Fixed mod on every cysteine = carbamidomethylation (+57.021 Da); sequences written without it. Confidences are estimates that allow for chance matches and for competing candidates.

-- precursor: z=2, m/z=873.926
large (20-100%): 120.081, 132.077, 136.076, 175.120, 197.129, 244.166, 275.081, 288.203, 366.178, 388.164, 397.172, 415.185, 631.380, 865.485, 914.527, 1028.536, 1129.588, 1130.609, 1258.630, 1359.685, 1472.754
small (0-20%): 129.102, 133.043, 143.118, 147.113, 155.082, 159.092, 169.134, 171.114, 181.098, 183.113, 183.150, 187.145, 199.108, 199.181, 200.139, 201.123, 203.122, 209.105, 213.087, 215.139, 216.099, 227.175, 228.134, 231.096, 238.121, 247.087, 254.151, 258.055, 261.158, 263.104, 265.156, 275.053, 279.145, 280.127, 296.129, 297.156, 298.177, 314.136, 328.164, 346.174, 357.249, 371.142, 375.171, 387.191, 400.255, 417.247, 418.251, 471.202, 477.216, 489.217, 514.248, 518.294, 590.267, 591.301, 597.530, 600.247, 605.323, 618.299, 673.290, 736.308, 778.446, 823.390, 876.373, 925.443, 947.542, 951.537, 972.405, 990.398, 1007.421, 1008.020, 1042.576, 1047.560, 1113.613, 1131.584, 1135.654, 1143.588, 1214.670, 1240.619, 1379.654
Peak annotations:
- y1, 175.120
- y2, 288.203
- y3, 417.247
- y4, 518.294
- y5, 631.380
- y6, 778.446
- y7, 865.485
- y8, 1028.536
- y9, 1129.588
- y10, 1258.630
- y11, 1359.685
- y12, 1472.754
- b2, 275.081
- b3, 388.164
- b4, 489.217
- y10-H2O, 1240.619
- b2-NH3, 258.055
- b3-NH3, 371.142
- b4-H2O, 471.202
- b5-H2O, 600.247
- a2, 247.087
- int. LT-CO, 187.145
- int. LT-H2O, 197.129
- int. TE-H2O, 213.087
- int. LT, 215.139
- int. TE, 231.096
- int. FL, 261.158
- int. CLT, 375.171
- F immonium, 120.081
- C(cam) immonium, 133.043
- Y immonium, 136.076
First choice: NCLTETYSFLTELR
Conf.: secure
Mods: only the fixed ones
Calculated monoisotopic mass: 1745.8294 Da
Intensity explained: 50%
Observed mass: 1745.837 Da
Order taken from the database: N1-C2

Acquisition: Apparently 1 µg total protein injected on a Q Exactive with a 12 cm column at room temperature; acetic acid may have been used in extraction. The peptides come from proteins digested with trypsin. Peptide fragmentation: HCD.